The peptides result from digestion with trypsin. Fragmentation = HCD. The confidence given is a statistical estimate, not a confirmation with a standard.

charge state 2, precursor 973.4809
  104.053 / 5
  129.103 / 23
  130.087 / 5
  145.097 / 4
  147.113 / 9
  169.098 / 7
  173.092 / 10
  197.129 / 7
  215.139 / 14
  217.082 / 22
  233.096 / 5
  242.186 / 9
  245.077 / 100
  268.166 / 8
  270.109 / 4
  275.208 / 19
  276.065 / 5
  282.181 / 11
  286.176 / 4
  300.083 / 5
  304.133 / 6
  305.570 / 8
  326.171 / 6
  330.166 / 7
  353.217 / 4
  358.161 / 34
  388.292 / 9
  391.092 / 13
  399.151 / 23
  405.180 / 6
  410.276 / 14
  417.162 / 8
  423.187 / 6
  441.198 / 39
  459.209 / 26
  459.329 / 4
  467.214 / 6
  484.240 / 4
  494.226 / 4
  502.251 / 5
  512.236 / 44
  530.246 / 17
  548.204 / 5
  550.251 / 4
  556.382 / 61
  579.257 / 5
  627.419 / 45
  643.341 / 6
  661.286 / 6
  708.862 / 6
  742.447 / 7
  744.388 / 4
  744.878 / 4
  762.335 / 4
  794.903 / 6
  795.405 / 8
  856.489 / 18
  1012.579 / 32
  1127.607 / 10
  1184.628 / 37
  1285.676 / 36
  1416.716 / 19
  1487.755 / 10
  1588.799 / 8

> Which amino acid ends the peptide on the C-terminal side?
Lysine (K)

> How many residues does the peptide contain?
Length: 19 residues.

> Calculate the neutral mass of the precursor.
The calculation (m/z − 1.00728) × 2 returns 1944.947 Da.

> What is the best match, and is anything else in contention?
DEITAMTGDGVNDAPALKK
ID confidence: 99%
Other contenders: none

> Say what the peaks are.
* 104.05 = M immonium
* 129.10 = y1-H2O
* 130.09 = y1-NH3
* 145.10 = internal TA-CO
* 147.11 = y1
* 169.10 = internal AP
* 173.09 = internal TA
* 197.13 = internal IT-H2O
* 215.14 = internal IT
* 217.08 = a2
* 233.10 = internal MT
* 242.19 = internal LK
* 245.08 = b2
* 268.17 = internal ITA-H2O
* 275.21 = y2
* 282.18 = internal PAL
* 286.18 = internal ITA
* 304.13 = internal TAM
* 330.17 = a3
* 353.22 = internal APAL
* 358.16 = b3
* 388.29 = y3
* 405.18 = internal TAMT
* 410.28 = internal PALK
* 441.20 = b4-H2O
* 459.21 = b4
* 459.33 = y4
* 502.25 = a5
* 512.24 = b5-H2O
* 530.25 = b5
* 556.38 = y5
* 627.42 = y6
* 643.34 = y13++
* 661.29 = b6
* 708.86 = y14++
* 742.45 = y7
* 744.39 = y15++
* 762.34 = b7
* 794.90 = y16++
* 795.41 = y16++ isotope
* 856.49 = y8
* 1012.58 = y10
* 1127.61 = y11
* 1184.63 = y12
* 1285.68 = y13
* 1416.72 = y14
* 1487.76 = y15
* 1588.80 = y16